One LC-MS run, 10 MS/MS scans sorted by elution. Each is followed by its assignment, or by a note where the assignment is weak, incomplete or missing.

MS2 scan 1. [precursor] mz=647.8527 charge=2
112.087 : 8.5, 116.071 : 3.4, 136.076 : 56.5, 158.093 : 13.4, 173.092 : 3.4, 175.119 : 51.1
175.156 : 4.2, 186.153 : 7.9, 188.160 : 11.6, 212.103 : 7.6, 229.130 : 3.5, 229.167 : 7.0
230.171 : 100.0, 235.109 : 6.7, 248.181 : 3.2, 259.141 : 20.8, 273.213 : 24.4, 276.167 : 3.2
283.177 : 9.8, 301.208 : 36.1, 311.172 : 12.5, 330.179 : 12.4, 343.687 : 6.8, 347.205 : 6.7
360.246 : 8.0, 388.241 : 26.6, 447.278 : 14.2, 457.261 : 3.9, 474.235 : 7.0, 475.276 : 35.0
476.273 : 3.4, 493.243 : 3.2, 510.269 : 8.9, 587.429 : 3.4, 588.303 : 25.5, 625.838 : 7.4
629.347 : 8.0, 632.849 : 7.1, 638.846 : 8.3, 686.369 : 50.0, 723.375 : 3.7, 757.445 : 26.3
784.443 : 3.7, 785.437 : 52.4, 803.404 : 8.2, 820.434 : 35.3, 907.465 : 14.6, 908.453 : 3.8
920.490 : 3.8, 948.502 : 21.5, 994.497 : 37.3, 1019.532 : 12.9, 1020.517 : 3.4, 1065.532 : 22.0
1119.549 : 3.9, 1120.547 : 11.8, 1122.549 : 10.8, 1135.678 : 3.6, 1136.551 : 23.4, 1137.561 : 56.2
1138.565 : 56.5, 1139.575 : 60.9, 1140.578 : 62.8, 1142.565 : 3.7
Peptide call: unidentified
Neutral mass: 1293.691 Da

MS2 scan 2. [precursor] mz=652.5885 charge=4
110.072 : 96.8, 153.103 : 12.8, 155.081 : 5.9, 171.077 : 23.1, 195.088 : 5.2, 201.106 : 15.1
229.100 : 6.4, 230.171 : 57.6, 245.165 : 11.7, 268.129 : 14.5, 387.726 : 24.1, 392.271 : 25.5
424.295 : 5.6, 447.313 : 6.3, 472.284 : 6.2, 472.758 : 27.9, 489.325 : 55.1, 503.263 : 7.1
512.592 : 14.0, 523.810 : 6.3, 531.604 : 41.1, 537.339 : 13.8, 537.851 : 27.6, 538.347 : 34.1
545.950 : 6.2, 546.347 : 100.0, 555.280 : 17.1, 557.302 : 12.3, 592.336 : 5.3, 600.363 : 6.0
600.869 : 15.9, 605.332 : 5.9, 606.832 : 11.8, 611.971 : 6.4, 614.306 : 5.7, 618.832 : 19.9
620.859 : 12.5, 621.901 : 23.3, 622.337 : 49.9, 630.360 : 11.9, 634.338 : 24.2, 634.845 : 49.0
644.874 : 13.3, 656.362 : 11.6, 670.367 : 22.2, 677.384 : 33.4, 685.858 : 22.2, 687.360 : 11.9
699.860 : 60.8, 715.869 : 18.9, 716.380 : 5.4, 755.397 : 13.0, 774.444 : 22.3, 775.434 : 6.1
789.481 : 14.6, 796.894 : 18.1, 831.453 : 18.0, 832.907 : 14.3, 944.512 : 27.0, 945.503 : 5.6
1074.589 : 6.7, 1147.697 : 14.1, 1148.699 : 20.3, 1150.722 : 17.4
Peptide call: unassigned
Neutral mass: 2606.325 Da

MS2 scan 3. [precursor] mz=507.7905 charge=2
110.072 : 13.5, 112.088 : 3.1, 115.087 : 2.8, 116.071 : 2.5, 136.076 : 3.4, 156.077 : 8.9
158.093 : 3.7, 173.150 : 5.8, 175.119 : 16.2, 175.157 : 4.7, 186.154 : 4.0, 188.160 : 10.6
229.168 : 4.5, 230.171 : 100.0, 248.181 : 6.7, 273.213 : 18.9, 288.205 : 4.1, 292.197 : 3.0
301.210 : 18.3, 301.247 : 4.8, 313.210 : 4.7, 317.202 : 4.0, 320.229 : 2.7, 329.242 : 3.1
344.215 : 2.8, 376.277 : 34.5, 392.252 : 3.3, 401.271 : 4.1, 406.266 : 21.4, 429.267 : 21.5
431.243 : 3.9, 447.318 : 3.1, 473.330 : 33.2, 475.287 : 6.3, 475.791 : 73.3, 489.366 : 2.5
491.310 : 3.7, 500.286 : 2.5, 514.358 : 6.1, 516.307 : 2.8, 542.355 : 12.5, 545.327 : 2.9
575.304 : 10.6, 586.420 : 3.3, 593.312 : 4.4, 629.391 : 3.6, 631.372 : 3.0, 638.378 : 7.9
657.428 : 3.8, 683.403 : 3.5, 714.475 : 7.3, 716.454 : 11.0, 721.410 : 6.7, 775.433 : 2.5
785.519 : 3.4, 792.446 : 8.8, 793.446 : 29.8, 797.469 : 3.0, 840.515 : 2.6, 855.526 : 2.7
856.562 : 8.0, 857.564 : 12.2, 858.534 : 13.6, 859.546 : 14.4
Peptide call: not identified
Neutral mass: 1013.566 Da

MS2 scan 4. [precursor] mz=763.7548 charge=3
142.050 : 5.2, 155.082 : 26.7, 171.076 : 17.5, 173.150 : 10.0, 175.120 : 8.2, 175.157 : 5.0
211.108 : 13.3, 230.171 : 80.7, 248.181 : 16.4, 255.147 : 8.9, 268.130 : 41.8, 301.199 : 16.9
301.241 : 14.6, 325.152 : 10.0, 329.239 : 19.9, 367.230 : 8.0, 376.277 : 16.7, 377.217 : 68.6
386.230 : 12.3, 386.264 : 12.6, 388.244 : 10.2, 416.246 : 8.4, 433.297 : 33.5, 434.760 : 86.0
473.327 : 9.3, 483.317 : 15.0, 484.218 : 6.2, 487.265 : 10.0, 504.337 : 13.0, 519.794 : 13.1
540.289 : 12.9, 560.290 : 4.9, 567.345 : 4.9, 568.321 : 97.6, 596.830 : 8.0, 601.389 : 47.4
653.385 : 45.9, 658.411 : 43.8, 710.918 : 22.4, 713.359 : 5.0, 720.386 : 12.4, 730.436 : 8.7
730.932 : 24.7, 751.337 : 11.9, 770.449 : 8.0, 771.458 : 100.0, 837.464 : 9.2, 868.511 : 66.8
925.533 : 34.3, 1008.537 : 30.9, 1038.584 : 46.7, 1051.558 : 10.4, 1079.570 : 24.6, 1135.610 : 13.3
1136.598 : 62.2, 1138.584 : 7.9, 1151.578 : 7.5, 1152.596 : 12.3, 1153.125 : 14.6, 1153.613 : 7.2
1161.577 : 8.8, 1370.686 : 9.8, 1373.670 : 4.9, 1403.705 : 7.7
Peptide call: no peptide assigned
Neutral mass: 2288.243 Da

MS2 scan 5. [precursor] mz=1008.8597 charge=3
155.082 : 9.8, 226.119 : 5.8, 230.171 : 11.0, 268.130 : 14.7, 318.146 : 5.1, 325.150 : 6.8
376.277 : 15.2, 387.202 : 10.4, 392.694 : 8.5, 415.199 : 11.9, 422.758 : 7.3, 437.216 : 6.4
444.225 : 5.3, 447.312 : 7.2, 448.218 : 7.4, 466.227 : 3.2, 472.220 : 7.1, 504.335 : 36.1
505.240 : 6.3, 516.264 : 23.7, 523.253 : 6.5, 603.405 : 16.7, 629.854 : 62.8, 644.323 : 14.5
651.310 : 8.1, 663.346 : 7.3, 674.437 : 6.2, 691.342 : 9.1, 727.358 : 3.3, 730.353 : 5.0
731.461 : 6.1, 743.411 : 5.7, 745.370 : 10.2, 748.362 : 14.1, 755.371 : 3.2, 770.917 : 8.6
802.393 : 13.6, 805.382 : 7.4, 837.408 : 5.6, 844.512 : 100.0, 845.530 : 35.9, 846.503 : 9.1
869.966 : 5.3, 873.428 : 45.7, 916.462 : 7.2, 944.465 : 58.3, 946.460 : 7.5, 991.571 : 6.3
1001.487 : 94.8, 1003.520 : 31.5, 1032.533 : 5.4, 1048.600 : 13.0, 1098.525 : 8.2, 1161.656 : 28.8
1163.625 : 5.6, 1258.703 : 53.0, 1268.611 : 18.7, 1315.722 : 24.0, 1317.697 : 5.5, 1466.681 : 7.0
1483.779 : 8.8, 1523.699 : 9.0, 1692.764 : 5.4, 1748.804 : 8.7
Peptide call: no confident match
Neutral mass: 3023.557 Da

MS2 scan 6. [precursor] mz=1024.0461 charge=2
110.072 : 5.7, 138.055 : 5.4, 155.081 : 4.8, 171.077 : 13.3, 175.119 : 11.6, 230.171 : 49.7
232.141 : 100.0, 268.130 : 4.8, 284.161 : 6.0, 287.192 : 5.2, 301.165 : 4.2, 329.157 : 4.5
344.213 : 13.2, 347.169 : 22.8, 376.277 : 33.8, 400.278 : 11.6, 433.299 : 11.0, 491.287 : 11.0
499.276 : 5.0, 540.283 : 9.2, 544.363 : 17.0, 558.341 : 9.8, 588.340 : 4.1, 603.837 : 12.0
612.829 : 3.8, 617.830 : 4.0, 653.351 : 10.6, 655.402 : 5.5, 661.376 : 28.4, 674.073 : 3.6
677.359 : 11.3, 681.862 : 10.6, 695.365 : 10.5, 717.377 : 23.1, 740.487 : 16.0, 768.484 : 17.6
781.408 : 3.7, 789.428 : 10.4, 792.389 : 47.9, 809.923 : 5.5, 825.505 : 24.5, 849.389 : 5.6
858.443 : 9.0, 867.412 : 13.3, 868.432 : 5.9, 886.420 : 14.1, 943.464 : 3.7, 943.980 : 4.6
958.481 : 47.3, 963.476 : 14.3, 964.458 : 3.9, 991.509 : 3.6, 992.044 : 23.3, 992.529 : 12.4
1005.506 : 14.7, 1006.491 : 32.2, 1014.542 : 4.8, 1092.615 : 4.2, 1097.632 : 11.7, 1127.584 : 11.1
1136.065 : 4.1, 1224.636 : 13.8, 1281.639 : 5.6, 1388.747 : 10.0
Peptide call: no confident match
Neutral mass: 2046.078 Da

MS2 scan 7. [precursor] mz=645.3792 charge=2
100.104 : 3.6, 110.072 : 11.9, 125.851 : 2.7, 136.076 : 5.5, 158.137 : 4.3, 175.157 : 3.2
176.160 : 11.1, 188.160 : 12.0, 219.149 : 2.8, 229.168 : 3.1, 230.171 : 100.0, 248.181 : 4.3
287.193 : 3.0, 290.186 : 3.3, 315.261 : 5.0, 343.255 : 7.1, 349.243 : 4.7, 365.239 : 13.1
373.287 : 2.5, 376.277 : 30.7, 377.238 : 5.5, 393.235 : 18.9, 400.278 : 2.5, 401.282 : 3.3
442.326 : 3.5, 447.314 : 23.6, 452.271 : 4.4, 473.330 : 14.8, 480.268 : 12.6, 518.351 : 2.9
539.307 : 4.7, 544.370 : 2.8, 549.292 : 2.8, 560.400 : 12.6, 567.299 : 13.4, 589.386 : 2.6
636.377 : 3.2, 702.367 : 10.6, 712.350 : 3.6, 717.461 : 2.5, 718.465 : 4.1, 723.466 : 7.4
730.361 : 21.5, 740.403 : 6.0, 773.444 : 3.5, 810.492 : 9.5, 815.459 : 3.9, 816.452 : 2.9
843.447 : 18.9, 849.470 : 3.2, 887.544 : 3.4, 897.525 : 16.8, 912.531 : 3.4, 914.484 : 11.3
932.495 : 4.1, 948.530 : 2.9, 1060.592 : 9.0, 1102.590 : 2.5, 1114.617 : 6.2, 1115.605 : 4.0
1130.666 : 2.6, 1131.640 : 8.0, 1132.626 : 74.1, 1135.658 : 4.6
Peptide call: [TMT6plex]-YSSSLFK[TMT6plex]
Confidence in the match: 0.45
Neutral mass: 1288.744 Da
Identified fragments:
100.104 : 3.6 none, 110.072 : 11.9 none, 125.851 : 2.7 none, 136.076 : 5.5 imm(Y), 158.137 : 4.3 none, 175.157 : 3.2 none
176.160 : 11.1 none, 188.160 : 12.0 none, 219.149 : 2.8 none, 229.168 : 3.1 none, 230.171 : 100.0 whole tag, 248.181 : 4.3 none
287.193 : 3.0 none, 290.186 : 3.3 none, 315.261 : 5.0 none, 343.255 : 7.1 none, 349.243 : 4.7 none, 365.239 : 13.1 a1
373.287 : 2.5 none, 376.277 : 30.7 y1, 377.238 : 5.5 none, 393.235 : 18.9 b1, 400.278 : 2.5 none, 401.282 : 3.3 none
442.326 : 3.5 none, 447.314 : 23.6 none, 452.271 : 4.4 a2, 473.330 : 14.8 none, 480.268 : 12.6 b2, 518.351 : 2.9 none
539.307 : 4.7 a3, 544.370 : 2.8 none, 549.292 : 2.8 b3-H2O, 560.400 : 12.6 none, 567.299 : 13.4 b3, 589.386 : 2.6 none
636.377 : 3.2 precursor-H2O++, 702.367 : 10.6 none, 712.350 : 3.6 none, 717.461 : 2.5 none, 718.465 : 4.1 none, 723.466 : 7.4 y4
730.361 : 21.5 none, 740.403 : 6.0 none, 773.444 : 3.5 none, 810.492 : 9.5 y5, 815.459 : 3.9 none, 816.452 : 2.9 none
843.447 : 18.9 none, 849.470 : 3.2 none, 887.544 : 3.4 none, 897.525 : 16.8 y6, 912.531 : 3.4 none, 914.484 : 11.3 b6
932.495 : 4.1 none, 948.530 : 2.9 none, 1060.592 : 9.0 none, 1102.590 : 2.5 none, 1114.617 : 6.2 none, 1115.605 : 4.0 none
1130.666 : 2.6 none, 1131.640 : 8.0 none, 1132.626 : 74.1 none, 1135.658 : 4.6 none

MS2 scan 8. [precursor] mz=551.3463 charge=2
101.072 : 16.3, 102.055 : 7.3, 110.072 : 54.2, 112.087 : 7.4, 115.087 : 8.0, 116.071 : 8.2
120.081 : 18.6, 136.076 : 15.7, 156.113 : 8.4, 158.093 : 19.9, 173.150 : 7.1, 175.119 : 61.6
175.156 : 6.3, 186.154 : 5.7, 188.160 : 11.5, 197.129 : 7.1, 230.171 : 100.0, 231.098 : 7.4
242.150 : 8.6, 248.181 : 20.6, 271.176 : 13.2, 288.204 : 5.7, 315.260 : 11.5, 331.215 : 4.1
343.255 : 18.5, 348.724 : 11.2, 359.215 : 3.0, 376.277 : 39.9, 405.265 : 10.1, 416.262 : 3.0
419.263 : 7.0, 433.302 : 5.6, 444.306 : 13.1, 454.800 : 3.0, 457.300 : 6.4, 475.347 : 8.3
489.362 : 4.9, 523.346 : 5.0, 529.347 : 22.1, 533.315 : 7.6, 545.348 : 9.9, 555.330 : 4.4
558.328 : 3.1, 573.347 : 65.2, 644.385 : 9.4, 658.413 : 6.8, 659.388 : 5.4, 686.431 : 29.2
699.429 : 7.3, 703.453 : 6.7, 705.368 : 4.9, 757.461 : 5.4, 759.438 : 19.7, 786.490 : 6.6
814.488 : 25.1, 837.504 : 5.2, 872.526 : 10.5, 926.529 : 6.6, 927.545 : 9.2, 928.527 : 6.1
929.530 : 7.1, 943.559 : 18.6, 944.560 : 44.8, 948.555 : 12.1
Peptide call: [TMT6plex]-LTELQLR
Confidence in the match: 0.80
Neutral mass: 1100.678 Da
Identified fragments:
101.072 : 16.3 imm(Q), 102.055 : 7.3 imm(E), 110.072 : 54.2 none, 112.087 : 7.4 imm(R-NH3), 115.087 : 8.0 none, 116.071 : 8.2 none
120.081 : 18.6 none, 136.076 : 15.7 none, 156.113 : 8.4 none, 158.093 : 19.9 y1-NH3, 173.150 : 7.1 none, 175.119 : 61.6 y1
175.156 : 6.3 none, 186.154 : 5.7 none, 188.160 : 11.5 none, 197.129 : 7.1 none, 230.171 : 100.0 whole tag, 231.098 : 7.4 none
242.150 : 8.6 none, 248.181 : 20.6 none, 271.176 : 13.2 y2-NH3, 288.204 : 5.7 y2, 315.260 : 11.5 a1, 331.215 : 4.1 none
343.255 : 18.5 b1, 348.724 : 11.2 none, 359.215 : 3.0 none, 376.277 : 39.9 none, 405.265 : 10.1 none, 416.262 : 3.0 y3
419.263 : 7.0 none, 433.302 : 5.6 none, 444.306 : 13.1 b2, 454.800 : 3.0 none, 457.300 : 6.4 none, 475.347 : 8.3 none
489.362 : 4.9 none, 523.346 : 5.0 none, 529.347 : 22.1 y4, 533.315 : 7.6 none, 545.348 : 9.9 a3, 555.330 : 4.4 none
558.328 : 3.1 none, 573.347 : 65.2 b3, 644.385 : 9.4 none, 658.413 : 6.8 none, 659.388 : 5.4 none, 686.431 : 29.2 b4
699.429 : 7.3 none, 703.453 : 6.7 none, 705.368 : 4.9 none, 757.461 : 5.4 none, 759.438 : 19.7 y6, 786.490 : 6.6 a5
814.488 : 25.1 b5, 837.504 : 5.2 none, 872.526 : 10.5 none, 926.529 : 6.6 none, 927.545 : 9.2 none, 928.527 : 6.1 none
929.530 : 7.1 none, 943.559 : 18.6 none, 944.560 : 44.8 none, 948.555 : 12.1 none

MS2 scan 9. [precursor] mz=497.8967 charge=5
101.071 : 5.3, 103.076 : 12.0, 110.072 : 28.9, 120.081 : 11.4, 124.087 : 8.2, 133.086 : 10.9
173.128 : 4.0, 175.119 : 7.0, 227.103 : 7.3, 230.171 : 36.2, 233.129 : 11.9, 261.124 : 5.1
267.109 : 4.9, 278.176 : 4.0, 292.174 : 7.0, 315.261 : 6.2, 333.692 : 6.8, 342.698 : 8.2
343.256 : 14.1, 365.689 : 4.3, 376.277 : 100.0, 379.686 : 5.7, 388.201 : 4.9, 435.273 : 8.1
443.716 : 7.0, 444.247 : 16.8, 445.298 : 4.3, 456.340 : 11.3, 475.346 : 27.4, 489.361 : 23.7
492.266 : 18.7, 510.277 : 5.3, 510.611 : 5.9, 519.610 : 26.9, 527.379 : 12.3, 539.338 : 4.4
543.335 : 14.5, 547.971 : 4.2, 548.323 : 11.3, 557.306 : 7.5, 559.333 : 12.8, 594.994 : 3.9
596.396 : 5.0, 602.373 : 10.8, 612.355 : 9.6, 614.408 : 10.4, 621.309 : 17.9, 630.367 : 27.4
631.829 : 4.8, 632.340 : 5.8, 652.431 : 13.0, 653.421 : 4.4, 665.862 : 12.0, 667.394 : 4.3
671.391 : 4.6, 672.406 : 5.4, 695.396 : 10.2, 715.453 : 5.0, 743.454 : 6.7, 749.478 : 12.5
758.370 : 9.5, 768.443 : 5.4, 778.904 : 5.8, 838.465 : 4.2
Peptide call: unassigned
Neutral mass: 2484.447 Da

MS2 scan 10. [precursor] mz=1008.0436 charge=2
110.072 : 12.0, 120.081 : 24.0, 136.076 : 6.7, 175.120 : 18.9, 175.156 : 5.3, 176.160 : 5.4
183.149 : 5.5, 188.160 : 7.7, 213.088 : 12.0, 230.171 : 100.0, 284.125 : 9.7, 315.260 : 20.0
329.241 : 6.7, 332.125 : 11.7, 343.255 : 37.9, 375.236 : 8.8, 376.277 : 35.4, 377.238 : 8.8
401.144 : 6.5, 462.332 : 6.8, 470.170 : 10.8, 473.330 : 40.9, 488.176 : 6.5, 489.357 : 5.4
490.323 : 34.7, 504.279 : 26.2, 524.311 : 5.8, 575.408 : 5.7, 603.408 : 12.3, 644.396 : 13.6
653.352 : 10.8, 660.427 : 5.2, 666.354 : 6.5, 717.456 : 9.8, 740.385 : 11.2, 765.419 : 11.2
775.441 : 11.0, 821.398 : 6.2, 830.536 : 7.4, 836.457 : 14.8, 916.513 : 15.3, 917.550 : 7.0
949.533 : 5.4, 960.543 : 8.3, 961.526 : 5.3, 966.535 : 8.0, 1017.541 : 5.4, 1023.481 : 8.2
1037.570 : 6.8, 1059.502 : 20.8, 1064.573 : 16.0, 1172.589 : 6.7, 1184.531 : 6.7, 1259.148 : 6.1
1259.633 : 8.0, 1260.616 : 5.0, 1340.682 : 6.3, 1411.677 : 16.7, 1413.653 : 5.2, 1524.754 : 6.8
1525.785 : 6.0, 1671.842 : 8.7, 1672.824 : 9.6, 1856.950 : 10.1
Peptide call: not identified
Neutral mass: 2014.073 Da

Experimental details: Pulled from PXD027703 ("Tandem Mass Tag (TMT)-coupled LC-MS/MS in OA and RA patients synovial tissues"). Biological source: Homo sapiens. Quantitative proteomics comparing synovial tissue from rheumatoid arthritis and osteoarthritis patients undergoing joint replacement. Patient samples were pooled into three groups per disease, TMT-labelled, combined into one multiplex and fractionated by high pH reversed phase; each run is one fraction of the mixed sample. Sample details: run type: fraction series; material: synovial tissue; mixed groups: rheumatoid arthritis pools and osteoarthritis pools; extract: high pH reversed-phase peptide fraction. Proteolytic enzyme: trypsin. Instrument: Q Exactive (fragmentation by HCD).